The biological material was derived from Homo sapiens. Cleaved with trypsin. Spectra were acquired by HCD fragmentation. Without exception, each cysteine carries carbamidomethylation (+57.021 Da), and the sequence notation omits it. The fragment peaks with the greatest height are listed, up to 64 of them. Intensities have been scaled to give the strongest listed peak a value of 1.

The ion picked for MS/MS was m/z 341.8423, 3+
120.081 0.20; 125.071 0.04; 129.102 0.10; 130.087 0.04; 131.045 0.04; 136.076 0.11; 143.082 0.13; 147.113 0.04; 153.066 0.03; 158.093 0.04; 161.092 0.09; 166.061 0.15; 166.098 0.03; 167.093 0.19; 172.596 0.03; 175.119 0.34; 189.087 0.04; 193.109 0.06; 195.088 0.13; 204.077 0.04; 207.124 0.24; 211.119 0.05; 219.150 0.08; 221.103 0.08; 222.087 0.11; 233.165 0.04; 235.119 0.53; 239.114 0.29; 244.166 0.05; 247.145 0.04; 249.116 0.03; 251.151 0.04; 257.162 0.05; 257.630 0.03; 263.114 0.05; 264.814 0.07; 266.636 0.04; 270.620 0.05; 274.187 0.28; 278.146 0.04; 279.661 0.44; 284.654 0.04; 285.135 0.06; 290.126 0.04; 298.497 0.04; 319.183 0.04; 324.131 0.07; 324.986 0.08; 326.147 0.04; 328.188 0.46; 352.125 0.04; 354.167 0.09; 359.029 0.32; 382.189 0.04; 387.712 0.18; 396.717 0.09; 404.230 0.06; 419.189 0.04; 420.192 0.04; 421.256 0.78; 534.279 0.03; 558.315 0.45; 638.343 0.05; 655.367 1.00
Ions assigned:
175.12 y1
274.19 y2
421.26 y3
558.32 y4
279.66 y4 2+
655.37 y5
328.19 y5 2+
396.72 y6 2+
264.81 y6 3+
298.50 y7 3+
131.05 b1
158.09 y1-NH3
257.16 y2-NH3
404.23 y3-NH3
638.34 y5-NH3
207.12 internal HP-CO
211.12 internal TH-CO
219.15 internal FV-CO
221.10 internal TH-H2O
235.12 internal HP
239.11 internal TH
247.15 internal FV
285.14 internal HF
382.19 internal PHF
120.08 F immonium
Peptide call: [Carbamyl]-STHPHFVR (confidence 99%)
PTMs: carbamylation on the N-terminus
Chemical formula: C45H66N16O12
Intensity explained: 68%
Backbone bonds with an ion: 7 of 7
Neutral mass: 1022.505 Da